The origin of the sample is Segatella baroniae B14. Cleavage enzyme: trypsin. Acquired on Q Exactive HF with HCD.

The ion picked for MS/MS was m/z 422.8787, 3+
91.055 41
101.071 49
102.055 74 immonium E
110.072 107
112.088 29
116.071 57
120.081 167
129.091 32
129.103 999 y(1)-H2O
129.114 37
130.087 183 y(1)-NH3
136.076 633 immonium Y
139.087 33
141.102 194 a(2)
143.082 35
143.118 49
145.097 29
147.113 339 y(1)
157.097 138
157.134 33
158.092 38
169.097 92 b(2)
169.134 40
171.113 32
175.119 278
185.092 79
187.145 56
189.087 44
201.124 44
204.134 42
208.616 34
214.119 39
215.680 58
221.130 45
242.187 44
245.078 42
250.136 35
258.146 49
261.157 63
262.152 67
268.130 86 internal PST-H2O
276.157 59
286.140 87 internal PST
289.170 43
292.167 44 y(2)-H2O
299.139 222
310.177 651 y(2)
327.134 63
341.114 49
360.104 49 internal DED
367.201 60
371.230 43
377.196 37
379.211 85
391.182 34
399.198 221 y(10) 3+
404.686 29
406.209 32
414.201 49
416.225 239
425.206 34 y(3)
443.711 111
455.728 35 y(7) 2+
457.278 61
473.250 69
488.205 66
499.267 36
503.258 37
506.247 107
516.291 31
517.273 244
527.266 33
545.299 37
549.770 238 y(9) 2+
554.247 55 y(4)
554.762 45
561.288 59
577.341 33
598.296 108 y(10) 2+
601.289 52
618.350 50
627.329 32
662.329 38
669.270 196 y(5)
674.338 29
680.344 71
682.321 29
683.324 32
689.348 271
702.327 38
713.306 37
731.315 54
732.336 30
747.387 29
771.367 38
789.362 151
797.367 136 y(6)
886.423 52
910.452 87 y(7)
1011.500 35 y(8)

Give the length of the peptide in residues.
11 residues.

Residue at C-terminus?
Lysine (K).

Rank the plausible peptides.
APSTLKDEDYK - secure
Likely also present: GVGAGIDEK, charge 2, m/z 423.22; its peaks: 157.097: b(2); 214.119: b(3); 276.157: y(2); 391.182: y(3); 561.288: y(5); 689.348: y(7)